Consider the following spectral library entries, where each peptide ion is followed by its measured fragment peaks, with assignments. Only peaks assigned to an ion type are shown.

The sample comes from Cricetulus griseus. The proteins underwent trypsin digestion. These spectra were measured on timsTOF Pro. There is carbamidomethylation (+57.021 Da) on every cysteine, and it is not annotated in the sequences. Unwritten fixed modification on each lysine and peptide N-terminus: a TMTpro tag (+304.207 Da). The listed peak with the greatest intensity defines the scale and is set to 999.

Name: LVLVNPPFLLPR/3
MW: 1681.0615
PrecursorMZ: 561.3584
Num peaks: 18
120.081 737 immonium F
121.086 88 immonium F isotope
175.119 298 y(1)
255.145 158 y(2)-NH3
272.170 77 y(2)
342.181 33 internal PPF
358.213 95 internal PFL
390.303 126 a(1)
418.299 862 b(1)
498.334 208 y(4)
517.365 999 b(2)
630.448 527 b(3)
645.406 470 y(5)
729.517 104 b(4)
742.458 845 y(6)
839.510 479 y(7)
843.557 71 b(5)
953.552 70 y(8)
Assignment confidence: 0.99

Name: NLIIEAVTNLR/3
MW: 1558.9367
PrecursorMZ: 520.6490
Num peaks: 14
175.120 208 y(1)
402.247 47 y(3)
419.257 896 b(1)
486.271 48 y(4)-NH3
503.292 188 y(4)
504.347 314 a(2)
532.340 999 b(2)
602.356 175 y(5)
617.433 172 a(3)
645.423 336 b(3)
673.396 334 y(6)
758.509 71 b(4)
802.437 495 y(7)
915.528 262 y(8)
Assignment confidence: 0.99

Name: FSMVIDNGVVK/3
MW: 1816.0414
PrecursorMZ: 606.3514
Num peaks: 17
305.213 61 cleaved tag
424.291 26 a(1)
451.320 354 y(1)
452.288 101 b(1)
511.324 32 a(2)
521.302 75 b(2)-H2O
539.315 455 b(2)
550.390 537 y(2)
642.361 258 a(3)
649.457 46 y(3)
652.342 71 b(3)-H2O
670.354 999 b(3)
741.430 248 a(4)
751.412 26 b(4)-H2O
769.423 626 b(4)
882.509 70 b(5)
997.532 62 b(6)
Assignment confidence: 0.99